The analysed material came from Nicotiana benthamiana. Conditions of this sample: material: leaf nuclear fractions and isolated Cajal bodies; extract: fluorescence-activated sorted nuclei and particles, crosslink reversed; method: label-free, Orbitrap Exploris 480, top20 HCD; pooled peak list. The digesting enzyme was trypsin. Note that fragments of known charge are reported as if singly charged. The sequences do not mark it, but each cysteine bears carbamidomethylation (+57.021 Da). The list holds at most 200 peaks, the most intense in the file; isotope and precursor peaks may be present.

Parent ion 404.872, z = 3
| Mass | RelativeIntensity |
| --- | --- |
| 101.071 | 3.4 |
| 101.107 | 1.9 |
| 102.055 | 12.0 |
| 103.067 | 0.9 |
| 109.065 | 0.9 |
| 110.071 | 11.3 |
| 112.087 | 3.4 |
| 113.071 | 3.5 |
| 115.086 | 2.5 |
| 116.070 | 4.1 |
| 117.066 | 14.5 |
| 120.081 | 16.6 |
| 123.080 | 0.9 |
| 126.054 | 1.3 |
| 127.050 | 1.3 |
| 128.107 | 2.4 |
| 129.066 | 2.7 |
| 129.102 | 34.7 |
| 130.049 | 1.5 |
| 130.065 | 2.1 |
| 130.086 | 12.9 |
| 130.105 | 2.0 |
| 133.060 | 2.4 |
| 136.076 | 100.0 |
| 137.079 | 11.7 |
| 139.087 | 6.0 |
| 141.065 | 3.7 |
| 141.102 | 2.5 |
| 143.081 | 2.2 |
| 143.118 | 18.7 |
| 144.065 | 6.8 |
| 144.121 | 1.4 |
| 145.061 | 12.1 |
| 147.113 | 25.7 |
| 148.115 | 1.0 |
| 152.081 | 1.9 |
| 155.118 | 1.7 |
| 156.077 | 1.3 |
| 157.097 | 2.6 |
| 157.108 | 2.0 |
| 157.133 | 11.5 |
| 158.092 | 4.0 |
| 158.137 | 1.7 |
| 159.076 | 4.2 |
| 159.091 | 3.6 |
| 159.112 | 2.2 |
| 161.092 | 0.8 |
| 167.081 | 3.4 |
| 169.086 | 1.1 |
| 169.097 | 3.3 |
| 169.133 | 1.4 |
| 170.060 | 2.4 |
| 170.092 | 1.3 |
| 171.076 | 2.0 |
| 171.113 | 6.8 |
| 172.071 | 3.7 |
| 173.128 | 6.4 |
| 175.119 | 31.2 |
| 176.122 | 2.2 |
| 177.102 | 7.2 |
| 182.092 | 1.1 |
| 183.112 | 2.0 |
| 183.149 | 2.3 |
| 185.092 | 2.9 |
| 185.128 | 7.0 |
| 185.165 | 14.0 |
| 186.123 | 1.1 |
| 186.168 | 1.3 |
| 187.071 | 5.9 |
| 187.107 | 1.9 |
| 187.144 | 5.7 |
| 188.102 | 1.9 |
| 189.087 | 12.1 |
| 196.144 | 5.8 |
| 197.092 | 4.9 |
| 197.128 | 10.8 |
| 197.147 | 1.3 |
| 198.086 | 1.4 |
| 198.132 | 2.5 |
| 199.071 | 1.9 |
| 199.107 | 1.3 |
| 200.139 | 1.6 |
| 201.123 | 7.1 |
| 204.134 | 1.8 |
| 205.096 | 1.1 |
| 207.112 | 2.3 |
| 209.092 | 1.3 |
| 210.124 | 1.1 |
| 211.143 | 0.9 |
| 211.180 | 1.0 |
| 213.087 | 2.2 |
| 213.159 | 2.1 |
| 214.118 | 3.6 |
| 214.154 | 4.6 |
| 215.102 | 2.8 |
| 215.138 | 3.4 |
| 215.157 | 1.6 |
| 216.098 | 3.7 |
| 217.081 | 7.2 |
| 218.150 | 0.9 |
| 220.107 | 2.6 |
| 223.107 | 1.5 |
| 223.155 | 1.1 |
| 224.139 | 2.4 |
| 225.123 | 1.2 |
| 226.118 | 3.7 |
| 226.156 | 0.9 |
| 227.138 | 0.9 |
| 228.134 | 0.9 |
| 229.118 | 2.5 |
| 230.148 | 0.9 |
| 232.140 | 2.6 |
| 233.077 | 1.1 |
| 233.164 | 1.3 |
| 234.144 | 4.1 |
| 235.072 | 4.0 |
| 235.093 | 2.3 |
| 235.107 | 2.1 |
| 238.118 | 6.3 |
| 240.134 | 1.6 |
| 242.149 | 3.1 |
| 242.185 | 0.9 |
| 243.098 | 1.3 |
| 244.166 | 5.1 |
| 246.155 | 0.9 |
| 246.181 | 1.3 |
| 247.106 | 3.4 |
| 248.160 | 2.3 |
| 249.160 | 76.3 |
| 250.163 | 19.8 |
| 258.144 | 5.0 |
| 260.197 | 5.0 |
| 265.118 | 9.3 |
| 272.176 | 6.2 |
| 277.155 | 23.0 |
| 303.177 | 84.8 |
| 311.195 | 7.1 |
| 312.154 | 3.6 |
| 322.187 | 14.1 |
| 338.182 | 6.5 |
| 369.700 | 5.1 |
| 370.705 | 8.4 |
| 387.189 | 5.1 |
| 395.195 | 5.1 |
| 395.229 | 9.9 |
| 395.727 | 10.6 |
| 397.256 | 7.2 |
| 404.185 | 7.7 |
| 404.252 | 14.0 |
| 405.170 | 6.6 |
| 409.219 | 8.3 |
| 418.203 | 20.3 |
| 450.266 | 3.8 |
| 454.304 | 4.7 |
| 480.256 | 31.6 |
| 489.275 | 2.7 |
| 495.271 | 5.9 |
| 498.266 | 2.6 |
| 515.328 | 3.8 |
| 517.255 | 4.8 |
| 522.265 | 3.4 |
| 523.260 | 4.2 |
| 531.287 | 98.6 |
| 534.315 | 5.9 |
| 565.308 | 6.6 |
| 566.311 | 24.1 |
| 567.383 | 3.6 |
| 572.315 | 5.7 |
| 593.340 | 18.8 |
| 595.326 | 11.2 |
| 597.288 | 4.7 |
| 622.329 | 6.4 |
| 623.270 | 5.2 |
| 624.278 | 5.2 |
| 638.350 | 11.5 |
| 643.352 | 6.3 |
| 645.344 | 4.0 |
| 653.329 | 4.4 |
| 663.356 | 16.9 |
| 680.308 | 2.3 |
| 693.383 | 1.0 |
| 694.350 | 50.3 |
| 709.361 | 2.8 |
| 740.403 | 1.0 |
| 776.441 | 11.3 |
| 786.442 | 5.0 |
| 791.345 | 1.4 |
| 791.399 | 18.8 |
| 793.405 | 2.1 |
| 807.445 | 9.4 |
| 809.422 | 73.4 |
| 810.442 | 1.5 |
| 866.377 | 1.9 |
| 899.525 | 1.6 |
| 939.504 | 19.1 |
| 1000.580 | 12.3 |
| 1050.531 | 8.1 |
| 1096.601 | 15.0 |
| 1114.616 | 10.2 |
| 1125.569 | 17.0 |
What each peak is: 147.113 = y1 +K, 260.197 = y2 +L, 397.256 = y3 +H, 534.315 = y4 +H, 663.356 = y5 +E, 776.441 = y6 +I, 939.504 = y7 +Y, 1125.569 = y9 +GE, 145.061 = b2 +SG, 129.102 = y1-H2O, 130.086 = y1-NH3, 242.185 = y2-H2O, 645.344 = y5-H2O, 1050.531 = y8-H2O, 127.050 = b2-H2O, 117.066 = a2, 517.255 = int(IEHH), 101.107 = imm(K), 102.055 = imm(E), 110.071 = imm(H), 136.076 = imm(Y), 137.079 = imm(Y)+i, 148.115 = y1+i
Leading candidate: SGEYIEHHLK
Confidence in the match: confident, 99%
PTMs: none; Elemental formula: C54H81N15O17; Bond coverage: 9 of 9; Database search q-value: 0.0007; Precursor neutral mass: 1211.594 Da